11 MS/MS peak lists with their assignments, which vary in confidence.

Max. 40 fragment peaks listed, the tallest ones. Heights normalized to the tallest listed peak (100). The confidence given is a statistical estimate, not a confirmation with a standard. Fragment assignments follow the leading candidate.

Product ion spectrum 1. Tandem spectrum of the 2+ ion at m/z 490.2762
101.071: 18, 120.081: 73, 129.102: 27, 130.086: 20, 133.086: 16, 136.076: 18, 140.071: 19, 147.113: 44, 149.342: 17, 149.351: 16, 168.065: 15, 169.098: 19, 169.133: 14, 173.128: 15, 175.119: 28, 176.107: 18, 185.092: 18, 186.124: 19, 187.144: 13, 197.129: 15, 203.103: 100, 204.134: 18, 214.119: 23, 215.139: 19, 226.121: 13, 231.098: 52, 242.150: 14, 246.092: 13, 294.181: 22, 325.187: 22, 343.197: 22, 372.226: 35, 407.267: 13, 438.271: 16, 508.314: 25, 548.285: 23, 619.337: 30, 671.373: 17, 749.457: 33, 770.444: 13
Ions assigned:
y1 +K: 147.113
y2 +F: 294.181
y3 +L: 407.267
y4 +T: 508.314
y6 +IQ: 749.457
b2 +TE: 231.098
y1-18: 129.102
y1-17: 130.086
a2: 203.103
internal-TL-28: 187.144
internal-TL-18: 197.129
internal-TL: 215.139
internal-IQ: 242.150
internal-IQT-18: 325.187
internal-IQT: 343.197
Imm-Q: 101.071
Imm-F: 120.081
Ranked matches:
#1 TEIQTLFK [confident, 99%]
PTMs: none; Formula: C45H74N10O14; Protein match: ADP-ribosylation factor GTPase-activating protein 2 (ARFGAP2, Q8N6H7); Residues the ladder does not order: T1-E2, I3-Q4

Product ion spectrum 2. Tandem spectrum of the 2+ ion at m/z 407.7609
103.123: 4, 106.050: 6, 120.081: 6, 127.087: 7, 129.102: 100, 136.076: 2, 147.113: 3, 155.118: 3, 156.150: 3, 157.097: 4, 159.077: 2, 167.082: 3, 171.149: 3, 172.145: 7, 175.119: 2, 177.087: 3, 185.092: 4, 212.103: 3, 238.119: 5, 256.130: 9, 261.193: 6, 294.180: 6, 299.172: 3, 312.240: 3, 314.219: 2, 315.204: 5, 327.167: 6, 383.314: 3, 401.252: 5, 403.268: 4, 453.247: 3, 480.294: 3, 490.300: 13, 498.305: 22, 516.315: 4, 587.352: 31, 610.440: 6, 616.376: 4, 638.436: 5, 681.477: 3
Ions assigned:
y1 +R: 175.119
y4 +EVL: 516.315
y5 +A: 587.352
y5^2+: 294.180
y4-18: 498.305
Ranked matches:
#1 KVAEVLR [probable, 85%]
#2 none of these [unlikely, 15%]
PTMs: none; Formula: C36H67N11O10; Protein match: Adhesion G protein-coupled receptor D2 (ADGRD2, Q7Z7M1); Residues the ladder does not order: K1-V2, E4-L6

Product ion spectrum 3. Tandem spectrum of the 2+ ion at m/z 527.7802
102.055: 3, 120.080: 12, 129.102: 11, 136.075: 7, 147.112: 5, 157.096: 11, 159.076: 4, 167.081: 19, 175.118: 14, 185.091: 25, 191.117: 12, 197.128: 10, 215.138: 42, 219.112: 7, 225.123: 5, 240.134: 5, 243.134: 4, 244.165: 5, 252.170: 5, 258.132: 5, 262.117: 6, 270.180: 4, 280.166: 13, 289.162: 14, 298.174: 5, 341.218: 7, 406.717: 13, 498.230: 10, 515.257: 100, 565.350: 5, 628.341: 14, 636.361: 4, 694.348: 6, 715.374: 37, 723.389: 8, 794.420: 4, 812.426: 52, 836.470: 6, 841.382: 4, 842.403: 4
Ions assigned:
y1 +R: 175.118
y2 +N: 289.162
y4 +PE: 515.257
y4^2+: 258.132
y5 +I: 628.341
y6 +S: 715.374
y7 +P: 812.426
y7^2+: 406.717
b2 +EL: 243.134
y4-17: 498.230
y7-18: 794.420
b2-18: 225.123
a1: 102.055
a2: 215.138
internal-PS-28: 157.096
internal-PS-18: 167.081
internal-PS: 185.091
internal-LPS-18: 280.166
internal-LPS: 298.174
Ranked matches:
#1 ELPSIPENR [confident, 99%]
PTMs: none; Formula: C45H75N13O16; Protein match: DENN domain-containing protein 1A (DENND1A, Q8TEH3); Residues the ladder does not order: E1-L2, P6-E7

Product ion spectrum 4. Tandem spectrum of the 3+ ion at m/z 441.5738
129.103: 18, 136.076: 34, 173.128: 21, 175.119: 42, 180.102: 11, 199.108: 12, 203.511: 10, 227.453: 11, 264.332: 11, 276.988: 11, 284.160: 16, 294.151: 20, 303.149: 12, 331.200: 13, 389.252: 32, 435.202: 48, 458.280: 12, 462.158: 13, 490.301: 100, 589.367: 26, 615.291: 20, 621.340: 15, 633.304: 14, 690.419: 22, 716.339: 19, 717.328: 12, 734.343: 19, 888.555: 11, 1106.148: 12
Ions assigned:
y1 +R: 175.119
y3 +TL: 389.252
y4 +T: 490.301
y5 +V: 589.367
y6 +T: 690.419
b3 +YRD: 435.202
b5 +PT: 633.304
b6 +T: 734.343
b2-17: 303.149
b5-18: 615.291
b6-18: 716.339
b6-17: 717.328
internal-PT: 199.108
Imm-Y: 136.076
Ranked matches:
#1 YRDPTTVTTLR [confident, 99%]
PTMs: none; Formula: C57H95N17O19; Protein match: Serine/threonine-protein phosphatase 2A 55 kDa regulatory subunit B alpha isoform (PPP2R2A, P63151); Residues the ladder does not order: Y1-D3, P4-T5, T9-L10

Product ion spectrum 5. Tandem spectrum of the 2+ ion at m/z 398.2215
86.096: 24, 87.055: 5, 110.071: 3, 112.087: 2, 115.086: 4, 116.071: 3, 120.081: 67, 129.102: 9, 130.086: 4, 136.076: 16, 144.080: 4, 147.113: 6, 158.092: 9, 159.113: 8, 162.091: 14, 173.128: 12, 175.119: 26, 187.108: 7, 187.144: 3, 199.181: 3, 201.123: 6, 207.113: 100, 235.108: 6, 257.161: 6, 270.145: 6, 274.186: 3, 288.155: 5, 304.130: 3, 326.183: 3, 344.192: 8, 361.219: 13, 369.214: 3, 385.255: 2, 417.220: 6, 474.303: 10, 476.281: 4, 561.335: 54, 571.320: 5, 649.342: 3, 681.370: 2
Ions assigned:
y1 +R: 175.119
y2 +V: 274.186
y3 +S: 361.219
y4 +L: 474.303
y5 +S: 561.335
b2 +SF: 235.108
y1-17: 158.092
y2-17: 257.161
y3-17: 344.192
b3-18: 304.130
a2: 207.113
internal-SV-28: 159.113
internal-SL-28: 173.128
internal-SV: 187.108
internal-SL: 201.123
internal-SLS-18: 270.145
internal-SLS: 288.155
Imm-L/I: 86.096
Imm-R-17: 112.087
Imm-F: 120.081
Ranked matches:
#1 SFSLSVR [likely, 65%]
#2 SFSISVR [unlikely, 35%]
Mass alone cannot separate the I and L versions.

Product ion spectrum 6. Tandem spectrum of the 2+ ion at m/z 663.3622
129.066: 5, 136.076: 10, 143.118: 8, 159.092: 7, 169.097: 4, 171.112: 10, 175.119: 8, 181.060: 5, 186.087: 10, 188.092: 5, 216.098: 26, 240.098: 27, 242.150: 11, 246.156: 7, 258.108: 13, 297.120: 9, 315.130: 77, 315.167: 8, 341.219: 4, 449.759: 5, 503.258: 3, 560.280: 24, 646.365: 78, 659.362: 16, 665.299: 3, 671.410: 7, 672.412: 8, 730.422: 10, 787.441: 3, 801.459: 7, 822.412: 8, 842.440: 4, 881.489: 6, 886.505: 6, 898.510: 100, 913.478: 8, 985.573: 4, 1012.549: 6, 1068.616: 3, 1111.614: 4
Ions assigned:
y1 +R: 175.119
y7: 730.422
y8 +A: 801.459
y9 +P: 898.510
y9^2+: 449.759
y11 +GL: 1068.616
b2 +(+42.01)-SQ: 258.108
b3 +G: 315.130
y9-17: 881.489
b2-18: 240.098
b3-18: 297.120
internal-AG: 129.066
internal-GL-28: 143.118
internal-PA: 169.097
internal-GL: 171.112
internal-QG: 186.087
internal-AGS: 216.098
internal-LQ: 242.150
internal-AGSV: 315.167
internal-VLQ: 341.219
Ranked matches:
#1 (+42.01)-SQGLPAAGSVLQR [confident, 99%]
PTMs: acetylation on the N-terminus; Formula: C56H96N18O19; Protein match: Basic leucine zipper transcriptional factor ATF-like 3 (BATF3, Q9NR55); Residues the ladder does not order: S1-Q2, A7-Q12

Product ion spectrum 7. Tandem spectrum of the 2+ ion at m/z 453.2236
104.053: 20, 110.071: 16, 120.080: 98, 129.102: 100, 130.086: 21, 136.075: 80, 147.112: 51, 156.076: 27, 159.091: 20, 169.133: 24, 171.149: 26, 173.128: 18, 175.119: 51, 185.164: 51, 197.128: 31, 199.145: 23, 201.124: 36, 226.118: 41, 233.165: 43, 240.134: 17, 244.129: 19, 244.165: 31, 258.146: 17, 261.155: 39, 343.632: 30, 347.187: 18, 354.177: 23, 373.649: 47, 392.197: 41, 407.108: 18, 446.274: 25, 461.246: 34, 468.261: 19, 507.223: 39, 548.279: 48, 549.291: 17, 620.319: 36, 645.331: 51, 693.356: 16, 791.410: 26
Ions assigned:
y1 +K: 147.112
y2 +P: 244.165
b2 +KE: 258.146
y1-18: 129.102
y1-17: 130.086
b2-18: 240.134
Imm-M: 104.053
Ranked matches:
#1 KEMESGPK [probable, 90%]
PTMs: none; Formula: C37H64N10O14S; Protein match: Hematopoietic lineage cell-specific protein (HCLS1, P14317); Residues the ladder does not order: K1-E2, M3-G6

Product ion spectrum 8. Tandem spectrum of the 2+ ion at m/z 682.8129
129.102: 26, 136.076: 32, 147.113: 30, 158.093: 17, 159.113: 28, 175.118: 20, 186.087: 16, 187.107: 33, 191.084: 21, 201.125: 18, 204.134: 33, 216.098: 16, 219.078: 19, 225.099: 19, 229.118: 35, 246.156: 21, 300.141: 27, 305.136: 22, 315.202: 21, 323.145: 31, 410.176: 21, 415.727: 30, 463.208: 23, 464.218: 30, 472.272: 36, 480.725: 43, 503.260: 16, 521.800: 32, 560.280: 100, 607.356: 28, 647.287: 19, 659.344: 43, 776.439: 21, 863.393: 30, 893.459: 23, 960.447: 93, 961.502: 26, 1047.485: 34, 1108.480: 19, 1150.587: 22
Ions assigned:
y1 +K: 147.113
y2 +G: 204.134
y4 +ME: 464.218
y8: 863.393
y9 +P: 960.447
y9^2+: 480.725
y10 +S: 1047.485
b2 +VS: 187.107
y1-18: 129.102
b3-18: 300.141
a2: 159.113
Ranked matches:
#1 VSMSPGDQVMEGK [confident, 99%]
PTMs: none; Formula: C55H93N15O21S2; Protein match: B-cell receptor CD22 (CD22, P20273); Residues the ladder does not order: V1-S2, G6-V9, M10-E11

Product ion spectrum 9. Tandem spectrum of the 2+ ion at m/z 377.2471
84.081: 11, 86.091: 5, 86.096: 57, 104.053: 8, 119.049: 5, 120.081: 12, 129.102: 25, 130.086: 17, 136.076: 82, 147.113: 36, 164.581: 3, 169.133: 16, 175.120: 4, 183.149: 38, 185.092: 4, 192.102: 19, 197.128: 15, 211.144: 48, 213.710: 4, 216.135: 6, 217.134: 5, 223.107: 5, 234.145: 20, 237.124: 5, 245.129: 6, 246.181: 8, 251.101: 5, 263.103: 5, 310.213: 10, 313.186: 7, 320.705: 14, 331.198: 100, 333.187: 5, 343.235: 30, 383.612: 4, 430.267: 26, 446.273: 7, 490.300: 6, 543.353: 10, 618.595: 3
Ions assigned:
y1 +K: 147.113
y2 +S: 234.145
y3 +P: 331.198
y4 +V: 430.267
y5 +L: 543.353
y6^2+ +P: 320.705
b2 +IP: 211.144
y1-18: 129.102
y1-17: 130.086
y2-18: 216.135
y3-18: 313.186
a2: 183.149
internal-VP-28: 169.133
internal-PS: 185.092
internal-VP: 197.128
internal-PLV: 310.213
Imm-K-17: 84.081
Imm-L/I: 86.096
Ranked matches:
#1 IPLVPSK [probable, 95%]
PTMs: none; Formula: C36H64N8O9; Residues the ladder does not order: none

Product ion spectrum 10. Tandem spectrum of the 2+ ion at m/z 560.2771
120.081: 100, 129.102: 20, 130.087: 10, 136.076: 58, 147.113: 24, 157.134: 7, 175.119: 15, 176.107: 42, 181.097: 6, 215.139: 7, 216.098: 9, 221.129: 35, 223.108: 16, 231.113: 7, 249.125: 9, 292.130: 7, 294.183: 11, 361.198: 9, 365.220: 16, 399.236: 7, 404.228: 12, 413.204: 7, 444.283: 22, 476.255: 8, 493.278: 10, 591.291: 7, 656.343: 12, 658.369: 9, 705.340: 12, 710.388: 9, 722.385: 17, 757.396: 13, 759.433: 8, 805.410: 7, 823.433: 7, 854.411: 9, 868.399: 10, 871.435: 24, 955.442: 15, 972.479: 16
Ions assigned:
y1 +K: 147.113
y2 +F: 294.183
y3 +A: 365.220
y4 +Q: 493.278
y5 +Y: 656.343
y6 +T: 757.396
y7 +N: 871.435
y8 +T: 972.479
b2 +FT: 249.125
y1-18: 129.102
y1-17: 130.087
y4-17: 476.255
y7-17: 854.411
b2-18: 231.113
b8-18: 955.442
a2: 221.129
internal-TN: 216.098
internal-YQ: 292.130
Imm-F: 120.081
Imm-Y: 136.076
Ranked matches:
#1 FTNTYQAFK [confident, 99%]
PTMs: none; Formula: C53H74N12O15; Residues the ladder does not order: none

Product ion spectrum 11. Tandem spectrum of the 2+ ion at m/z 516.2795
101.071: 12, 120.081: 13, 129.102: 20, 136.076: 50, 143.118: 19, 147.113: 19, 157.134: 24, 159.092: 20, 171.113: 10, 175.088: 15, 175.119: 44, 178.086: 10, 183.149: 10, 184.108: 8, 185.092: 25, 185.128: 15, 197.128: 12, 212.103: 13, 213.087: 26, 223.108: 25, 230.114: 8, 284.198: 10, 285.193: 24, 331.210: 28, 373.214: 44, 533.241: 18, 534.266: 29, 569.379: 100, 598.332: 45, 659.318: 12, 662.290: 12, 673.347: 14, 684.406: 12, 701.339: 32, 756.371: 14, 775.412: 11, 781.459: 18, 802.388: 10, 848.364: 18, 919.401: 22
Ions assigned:
y1 +R: 175.119
y5: 569.379
y5^2+: 285.193
y6 +D: 684.406
y7 +P: 781.459
a2: 223.108
Imm-Y: 136.076
Ranked matches:
#1 YSPDPVVVR [confident, 99%]
PTMs: none; Formula: C47H74N12O14; Protein match: Cysteine-rich hydrophobic domain-containing protein 2 (CHIC2, Q9UKJ5); Residues the ladder does not order: Y1-S2, P5-V8

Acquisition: Source organism: Homo sapiens. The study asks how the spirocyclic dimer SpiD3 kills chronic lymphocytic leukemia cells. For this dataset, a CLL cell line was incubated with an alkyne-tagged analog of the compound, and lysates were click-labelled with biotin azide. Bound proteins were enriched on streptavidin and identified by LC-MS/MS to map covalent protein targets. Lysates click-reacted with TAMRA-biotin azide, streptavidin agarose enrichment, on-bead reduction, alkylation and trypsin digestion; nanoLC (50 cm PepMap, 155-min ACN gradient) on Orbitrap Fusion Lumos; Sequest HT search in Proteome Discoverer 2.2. Sample conditions: strain: OSU-CLL; material: cells; treatment: alkyne-tagged analog 19; time: 2 h; extract: click-chemistry biotin azide streptavidin pull-down, tryptic digest. Enzyme: trypsin. Data were collected with HCD fragmentation on Orbitrap Fusion Lumos.